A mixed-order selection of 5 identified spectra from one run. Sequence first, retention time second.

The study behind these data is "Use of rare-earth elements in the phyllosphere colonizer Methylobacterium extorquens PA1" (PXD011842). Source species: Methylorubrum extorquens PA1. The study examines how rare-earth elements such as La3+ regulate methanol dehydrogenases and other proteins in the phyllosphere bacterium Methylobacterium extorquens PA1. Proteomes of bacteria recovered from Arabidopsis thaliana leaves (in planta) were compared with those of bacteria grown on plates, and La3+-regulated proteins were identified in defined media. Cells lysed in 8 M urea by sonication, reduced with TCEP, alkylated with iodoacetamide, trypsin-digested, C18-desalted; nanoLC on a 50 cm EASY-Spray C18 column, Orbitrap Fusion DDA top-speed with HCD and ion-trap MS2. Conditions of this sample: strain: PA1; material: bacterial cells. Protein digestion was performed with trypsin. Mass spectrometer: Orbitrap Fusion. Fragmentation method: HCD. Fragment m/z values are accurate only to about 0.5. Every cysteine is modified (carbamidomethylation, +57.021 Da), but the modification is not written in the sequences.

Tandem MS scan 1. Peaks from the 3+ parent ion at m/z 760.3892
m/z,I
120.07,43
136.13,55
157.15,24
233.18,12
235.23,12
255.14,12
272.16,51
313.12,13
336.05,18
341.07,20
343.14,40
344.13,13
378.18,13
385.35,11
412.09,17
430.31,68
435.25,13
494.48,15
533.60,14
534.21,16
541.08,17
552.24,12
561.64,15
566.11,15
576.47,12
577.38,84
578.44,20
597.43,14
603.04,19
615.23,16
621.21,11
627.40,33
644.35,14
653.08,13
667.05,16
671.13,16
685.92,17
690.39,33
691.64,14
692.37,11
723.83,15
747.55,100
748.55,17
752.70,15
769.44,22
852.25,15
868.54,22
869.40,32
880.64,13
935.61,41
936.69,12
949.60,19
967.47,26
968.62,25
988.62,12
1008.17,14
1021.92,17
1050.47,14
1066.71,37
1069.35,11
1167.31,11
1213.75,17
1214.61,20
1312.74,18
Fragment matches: 120.07 immonium F; 136.13 immonium Y; 157.15 a2 or y1-H2O; 255.14 y2-NH3; 272.16 y2; 343.14 y3; 430.31 y4; 534.21 b12++; 552.24 b7-H2O; 577.38 y5; 578.44 y5 isotope; 690.39 y6; 692.37 b15-H2O++; 747.55 y7; 748.55 y7 isotope; 769.44 b9; 852.25 b18++; 868.54 b10; 935.61 y9; 936.69 y9 isotope; 949.60 b11-H2O; 967.47 b11; 1050.47 y10; 1066.71 b12; 1213.75 y11; 1312.74 y12
Putative peptide: ALGVGDGAQVVVYDGMGLFSAPR
How sure: 0.99
Eluted at 98.4 min

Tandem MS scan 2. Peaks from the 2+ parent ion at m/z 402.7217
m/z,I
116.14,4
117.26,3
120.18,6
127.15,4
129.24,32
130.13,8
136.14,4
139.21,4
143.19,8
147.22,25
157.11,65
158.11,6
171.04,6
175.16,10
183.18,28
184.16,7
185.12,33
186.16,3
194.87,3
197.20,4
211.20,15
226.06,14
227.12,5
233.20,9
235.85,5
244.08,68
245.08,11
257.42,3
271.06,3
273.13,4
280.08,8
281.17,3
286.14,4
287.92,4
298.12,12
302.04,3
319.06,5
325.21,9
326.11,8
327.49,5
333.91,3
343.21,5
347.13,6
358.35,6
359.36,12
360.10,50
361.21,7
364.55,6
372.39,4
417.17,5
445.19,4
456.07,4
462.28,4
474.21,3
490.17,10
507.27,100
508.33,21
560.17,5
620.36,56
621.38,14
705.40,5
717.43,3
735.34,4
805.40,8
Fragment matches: 120.18 immonium F; 157.11 a2; 175.16 y1; 185.12 b2; 280.08 b3-H2O; 286.14 y2-NH3; 298.12 b3; 343.21 y3-NH3; 359.36 y6++; 360.10 y3; 361.21 y3 isotope; 445.19 b4; 490.17 y4-NH3; 507.27 y4; 508.33 y4 isotope; 620.36 y5; 621.38 y5 isotope; 717.43 y6
Putative peptide: SPLFGQR
How sure: 0.99
Eluted at 30.3 min

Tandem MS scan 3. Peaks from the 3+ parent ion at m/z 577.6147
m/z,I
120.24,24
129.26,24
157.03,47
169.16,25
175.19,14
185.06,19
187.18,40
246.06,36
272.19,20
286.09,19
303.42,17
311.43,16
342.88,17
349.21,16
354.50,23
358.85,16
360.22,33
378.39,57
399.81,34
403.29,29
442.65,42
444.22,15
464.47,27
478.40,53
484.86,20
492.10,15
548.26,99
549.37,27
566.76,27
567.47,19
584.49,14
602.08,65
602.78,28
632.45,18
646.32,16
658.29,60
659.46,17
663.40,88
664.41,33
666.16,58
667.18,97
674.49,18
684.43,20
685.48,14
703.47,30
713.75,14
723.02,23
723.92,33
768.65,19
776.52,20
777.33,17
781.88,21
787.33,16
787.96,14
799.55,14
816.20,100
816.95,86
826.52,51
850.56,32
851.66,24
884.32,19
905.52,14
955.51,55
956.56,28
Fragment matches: 120.24 immonium F; 157.03 y1-H2O; 169.16 b2; 175.19 y1; 246.06 y2; 272.19 b5++; 360.22 y3; 378.39 b7++; 478.40 b9++; 548.26 y5; 549.37 y5 isotope; 646.32 y6-NH3; 658.29 b6; 659.46 b6 isotope; 663.40 y6; 664.41 y6 isotope; 776.52 y7; 781.88 y14++; 826.52 b8; 905.52 y8; 955.51 b9; 956.56 b9 isotope
Putative peptide: APARFDPAELDGMNAR
How sure: 0.99
Eluted at 52.0 min

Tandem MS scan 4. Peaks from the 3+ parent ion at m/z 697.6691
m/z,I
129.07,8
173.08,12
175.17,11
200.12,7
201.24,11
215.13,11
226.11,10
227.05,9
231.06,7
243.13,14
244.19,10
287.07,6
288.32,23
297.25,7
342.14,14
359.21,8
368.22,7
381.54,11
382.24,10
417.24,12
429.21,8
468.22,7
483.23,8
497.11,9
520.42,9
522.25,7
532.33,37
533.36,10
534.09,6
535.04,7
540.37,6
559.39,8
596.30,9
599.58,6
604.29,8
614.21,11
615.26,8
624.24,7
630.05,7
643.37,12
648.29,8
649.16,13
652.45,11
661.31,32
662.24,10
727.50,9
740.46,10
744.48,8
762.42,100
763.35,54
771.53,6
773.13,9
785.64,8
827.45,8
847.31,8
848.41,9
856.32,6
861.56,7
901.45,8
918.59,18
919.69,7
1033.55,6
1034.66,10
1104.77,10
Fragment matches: 173.08 b2; 175.17 y1; 287.07 b4; 288.32 y2; 417.24 y3; 532.33 y4; 533.36 y4 isotope; 604.29 a7; 614.21 b7-H2O; 643.37 y5-H2O; 661.31 y5; 662.24 y5 isotope; 744.48 y6-H2O; 762.42 y6; 763.35 y6 isotope; 771.53 b16-H2O++; 861.56 y7; 901.45 y8-NH3; 918.59 y8; 919.69 y8 isotope
Putative peptide: GDGGMTLVELAEGVTEDEIR
How sure: 0.99
Eluted at 99.0 min

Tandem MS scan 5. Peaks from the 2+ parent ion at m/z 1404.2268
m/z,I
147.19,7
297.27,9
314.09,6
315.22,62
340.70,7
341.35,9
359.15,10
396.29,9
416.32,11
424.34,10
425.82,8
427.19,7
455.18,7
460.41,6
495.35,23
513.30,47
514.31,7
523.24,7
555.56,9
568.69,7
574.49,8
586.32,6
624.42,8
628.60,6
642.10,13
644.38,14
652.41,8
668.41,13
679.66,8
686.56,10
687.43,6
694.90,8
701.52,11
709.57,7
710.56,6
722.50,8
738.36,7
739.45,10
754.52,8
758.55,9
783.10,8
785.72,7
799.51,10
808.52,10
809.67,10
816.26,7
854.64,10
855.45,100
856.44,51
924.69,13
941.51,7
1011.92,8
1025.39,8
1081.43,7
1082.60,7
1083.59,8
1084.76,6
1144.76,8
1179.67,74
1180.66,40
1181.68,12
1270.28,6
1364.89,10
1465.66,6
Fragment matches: 147.19 y1; 297.27 y3-H2O; 315.22 y3; 341.35 b3; 416.32 y4; 455.18 b4-NH3; 495.35 y5-H2O; 513.30 y5; 514.31 y5 isotope; 644.38 y6; 668.41 b6-H2O; 686.56 b6; 701.52 y7; 758.55 y8; 799.51 b7; 855.45 y9; 856.44 y9 isotope; 924.69 b9-NH3; 941.51 b9; 1179.67 y13; 1180.66 y13 isotope; 1364.89 y16; 1465.66 y17
Putative peptide: LLNMLTLAAASDQTGGAPGGLPGGMPTPAK
How sure: 0.99
Eluted at 92.9 min